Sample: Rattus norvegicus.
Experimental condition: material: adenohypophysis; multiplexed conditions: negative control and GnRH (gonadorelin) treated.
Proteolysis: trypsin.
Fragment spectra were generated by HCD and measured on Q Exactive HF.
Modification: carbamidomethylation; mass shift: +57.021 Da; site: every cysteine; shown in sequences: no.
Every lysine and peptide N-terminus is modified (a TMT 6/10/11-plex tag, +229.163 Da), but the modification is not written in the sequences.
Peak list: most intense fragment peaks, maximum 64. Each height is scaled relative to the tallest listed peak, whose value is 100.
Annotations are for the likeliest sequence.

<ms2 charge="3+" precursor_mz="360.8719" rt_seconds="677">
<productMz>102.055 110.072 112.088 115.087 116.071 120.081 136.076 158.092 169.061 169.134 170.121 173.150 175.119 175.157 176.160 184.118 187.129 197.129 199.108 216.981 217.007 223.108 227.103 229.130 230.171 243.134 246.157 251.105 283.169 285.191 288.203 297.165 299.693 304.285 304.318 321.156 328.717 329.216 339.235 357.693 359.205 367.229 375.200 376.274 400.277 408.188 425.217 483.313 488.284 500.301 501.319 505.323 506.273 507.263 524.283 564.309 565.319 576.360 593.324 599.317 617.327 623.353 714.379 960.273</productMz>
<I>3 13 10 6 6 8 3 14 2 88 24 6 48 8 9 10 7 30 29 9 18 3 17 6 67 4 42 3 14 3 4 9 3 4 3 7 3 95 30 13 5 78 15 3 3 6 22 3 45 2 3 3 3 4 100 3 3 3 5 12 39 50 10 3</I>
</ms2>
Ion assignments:
m/z 175.119: y1 +R
m/z 246.157: y2 +A
m/z 375.200: y3 +E
m/z 488.284: y4 +L
m/z 617.327: y5 +E
m/z 714.379: y6 +P
m/z 357.693: y6^2
m/z 367.229: b1 +H
m/z 184.118: b1^2
m/z 593.324: b3 +PE
m/z 297.165: b3^2
m/z 158.092: y1-NH3
m/z 229.130: y2-NH3
m/z 599.317: y5-H2O
m/z 339.235: a1
m/z 102.055: imm(E)
m/z 110.072: imm(H)
m/z 112.088: imm(R-NH3)
m/z 230.171: tag ion
Proposed peptide: HPELEAR
Probability correct: 0.99
Mods: only the fixed ones
Chemical formula: C44[13C]4H78N13[15N]O14
Monoisotopic mass: 1079.5926 Da
Matched intensity: 42%
Bonds covered: 6 of 6
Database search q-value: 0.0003
Observed mass: 1079.594 Da